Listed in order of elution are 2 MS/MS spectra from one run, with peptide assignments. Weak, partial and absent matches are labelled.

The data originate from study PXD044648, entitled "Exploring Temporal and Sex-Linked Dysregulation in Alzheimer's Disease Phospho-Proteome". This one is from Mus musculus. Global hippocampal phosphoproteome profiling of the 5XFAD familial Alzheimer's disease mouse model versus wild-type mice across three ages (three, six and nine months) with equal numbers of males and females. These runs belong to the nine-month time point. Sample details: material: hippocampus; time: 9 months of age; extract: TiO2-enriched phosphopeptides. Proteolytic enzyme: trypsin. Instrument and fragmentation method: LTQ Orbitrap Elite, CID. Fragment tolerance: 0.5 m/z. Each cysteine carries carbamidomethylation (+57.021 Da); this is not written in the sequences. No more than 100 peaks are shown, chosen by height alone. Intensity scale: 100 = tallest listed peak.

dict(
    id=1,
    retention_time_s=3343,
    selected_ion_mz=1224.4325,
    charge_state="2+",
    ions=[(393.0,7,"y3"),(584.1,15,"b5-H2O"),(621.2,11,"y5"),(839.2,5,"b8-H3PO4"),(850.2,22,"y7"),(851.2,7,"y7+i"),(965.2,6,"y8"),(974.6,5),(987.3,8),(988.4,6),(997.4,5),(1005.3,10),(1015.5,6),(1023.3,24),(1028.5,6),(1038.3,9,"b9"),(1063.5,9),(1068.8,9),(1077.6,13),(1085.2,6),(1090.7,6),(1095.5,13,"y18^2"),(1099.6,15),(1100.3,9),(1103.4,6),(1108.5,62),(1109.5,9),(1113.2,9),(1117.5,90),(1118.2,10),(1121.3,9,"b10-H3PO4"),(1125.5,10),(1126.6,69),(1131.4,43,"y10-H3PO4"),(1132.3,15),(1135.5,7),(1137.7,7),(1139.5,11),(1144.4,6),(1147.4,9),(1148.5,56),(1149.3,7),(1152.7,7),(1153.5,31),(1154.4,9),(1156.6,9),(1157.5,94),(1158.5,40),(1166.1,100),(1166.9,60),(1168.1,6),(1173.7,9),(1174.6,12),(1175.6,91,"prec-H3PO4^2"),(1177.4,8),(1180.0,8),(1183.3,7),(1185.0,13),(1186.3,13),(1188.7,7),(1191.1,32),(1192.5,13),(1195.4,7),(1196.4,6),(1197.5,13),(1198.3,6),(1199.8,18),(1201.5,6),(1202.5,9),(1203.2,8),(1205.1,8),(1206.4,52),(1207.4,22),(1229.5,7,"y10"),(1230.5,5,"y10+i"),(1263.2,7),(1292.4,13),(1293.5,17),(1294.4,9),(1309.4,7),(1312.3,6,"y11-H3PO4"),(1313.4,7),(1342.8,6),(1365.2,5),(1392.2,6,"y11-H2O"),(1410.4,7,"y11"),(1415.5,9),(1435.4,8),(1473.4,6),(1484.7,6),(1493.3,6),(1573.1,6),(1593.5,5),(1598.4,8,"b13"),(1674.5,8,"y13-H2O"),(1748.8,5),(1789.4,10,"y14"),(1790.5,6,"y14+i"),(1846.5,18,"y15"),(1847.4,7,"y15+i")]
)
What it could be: {"EENQTGPT(+79.97)TT(+79.97)PS(+79.97)DTQDLDMK": "low, 45%", "EENQTGPTT(+79.97)T(+79.97)PS(+79.97)DTQDLDMK": "very low, 25%", "EENQTGPT(+79.97)T(+79.97)TPS(+79.97)DTQDLDMK": "very low, 10%"}
Too few site-determining ions to place the modification firmly.

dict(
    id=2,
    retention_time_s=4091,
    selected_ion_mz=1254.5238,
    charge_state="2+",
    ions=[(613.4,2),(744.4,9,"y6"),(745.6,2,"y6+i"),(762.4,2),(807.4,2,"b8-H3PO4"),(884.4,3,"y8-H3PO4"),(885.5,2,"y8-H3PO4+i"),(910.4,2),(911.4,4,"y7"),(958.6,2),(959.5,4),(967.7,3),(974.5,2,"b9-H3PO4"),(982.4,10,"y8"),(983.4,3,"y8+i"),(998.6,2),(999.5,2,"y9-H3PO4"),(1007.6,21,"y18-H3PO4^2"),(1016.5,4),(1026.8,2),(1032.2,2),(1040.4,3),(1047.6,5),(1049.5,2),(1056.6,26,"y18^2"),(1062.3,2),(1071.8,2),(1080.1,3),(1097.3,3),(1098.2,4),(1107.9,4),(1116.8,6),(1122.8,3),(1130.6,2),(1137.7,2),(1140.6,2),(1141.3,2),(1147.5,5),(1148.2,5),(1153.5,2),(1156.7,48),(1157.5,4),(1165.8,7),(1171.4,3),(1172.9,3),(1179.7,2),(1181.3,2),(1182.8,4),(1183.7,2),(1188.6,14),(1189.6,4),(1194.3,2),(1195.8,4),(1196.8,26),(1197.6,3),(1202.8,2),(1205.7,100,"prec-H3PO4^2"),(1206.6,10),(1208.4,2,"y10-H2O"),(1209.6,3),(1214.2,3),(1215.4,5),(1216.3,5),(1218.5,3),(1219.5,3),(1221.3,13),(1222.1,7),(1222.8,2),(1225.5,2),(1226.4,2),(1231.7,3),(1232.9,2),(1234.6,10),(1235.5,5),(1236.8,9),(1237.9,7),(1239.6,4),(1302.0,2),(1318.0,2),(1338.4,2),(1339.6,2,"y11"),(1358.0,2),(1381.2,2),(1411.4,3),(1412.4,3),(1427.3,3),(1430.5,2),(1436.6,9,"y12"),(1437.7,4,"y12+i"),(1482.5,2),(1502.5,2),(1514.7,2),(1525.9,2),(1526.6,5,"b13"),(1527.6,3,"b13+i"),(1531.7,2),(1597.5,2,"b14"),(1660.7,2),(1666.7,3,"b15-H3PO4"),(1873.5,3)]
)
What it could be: {"SKT(+79.97)PPSNLS(+79.97)PIEDAS(+79.97)PTEELR": "low, 45%", "S(+79.97)KTPPSNLS(+79.97)PIEDAS(+79.97)PTEELR": "very low, 35%", "SKT(+79.97)PPS(+79.97)NLSPIEDAS(+79.97)PTEELR": "very low, 5%"}
Too few site-determining ions to place the modification firmly.
Taxon: Mus musculus